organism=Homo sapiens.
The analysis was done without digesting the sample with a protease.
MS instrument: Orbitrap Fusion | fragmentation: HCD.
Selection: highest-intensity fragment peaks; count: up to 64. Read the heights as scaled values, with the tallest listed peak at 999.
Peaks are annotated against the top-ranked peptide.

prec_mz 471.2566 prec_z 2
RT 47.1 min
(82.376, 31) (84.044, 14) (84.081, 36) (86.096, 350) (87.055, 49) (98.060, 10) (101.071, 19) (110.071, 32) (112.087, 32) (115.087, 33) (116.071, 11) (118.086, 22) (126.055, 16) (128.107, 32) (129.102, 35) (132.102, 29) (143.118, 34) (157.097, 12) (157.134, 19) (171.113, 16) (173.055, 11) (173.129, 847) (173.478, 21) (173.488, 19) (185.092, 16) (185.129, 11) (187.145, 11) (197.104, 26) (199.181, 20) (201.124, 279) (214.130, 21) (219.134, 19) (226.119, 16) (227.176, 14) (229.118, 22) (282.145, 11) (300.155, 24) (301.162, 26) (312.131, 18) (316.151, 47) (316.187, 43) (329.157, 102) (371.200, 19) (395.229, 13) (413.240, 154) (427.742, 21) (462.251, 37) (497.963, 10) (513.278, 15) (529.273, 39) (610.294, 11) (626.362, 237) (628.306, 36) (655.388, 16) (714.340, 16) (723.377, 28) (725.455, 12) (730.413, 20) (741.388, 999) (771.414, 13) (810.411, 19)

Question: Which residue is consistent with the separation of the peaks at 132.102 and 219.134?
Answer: The separation is 87.032, consistent with serine (S) at residue mass 87.032.

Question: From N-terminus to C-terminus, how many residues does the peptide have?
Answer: 9 residues long.

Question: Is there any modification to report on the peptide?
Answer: Negative.

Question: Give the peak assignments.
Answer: [(132.102, "y1"), (219.134, "y2"), (316.187, "y3"), (413.240, "y4"), (626.362, "y6"), (741.388, "y7"), (371.200, "y7^2+"), (427.742, "y8^2+"), (201.124, "b2"), (316.151, "b3"), (529.273, "b5"), (723.377, "b7"), (810.411, "b8"), (395.229, "y4-18"), (173.129, "a2"), (462.251, "p-18^2+"), (157.097, "internal PS-28"), (173.055, "internal DG"), (185.092, "internal PS"), (214.130, "internal GR"), (229.118, "internal LD"), (282.145, "internal PPS"), (329.157, "internal DGR"), (86.096, "immonium L/I"), (112.087, "immonium R-17")]

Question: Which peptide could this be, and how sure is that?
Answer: SLDGRPPSL
Confidence: 0.99
Next best: none close

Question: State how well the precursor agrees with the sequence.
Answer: The error is +0.9 ppm, given a calculated m/z of 471.2562.

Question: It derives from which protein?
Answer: CDK5 and ABL1 enzyme substrate 2 (CABLES2, Q9BTV7), residues 56 to 64.

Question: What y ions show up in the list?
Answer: y1, y2, y3, y4, y6, y7 and y8.

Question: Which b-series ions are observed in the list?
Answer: b2, b3, b5, b7 and b8.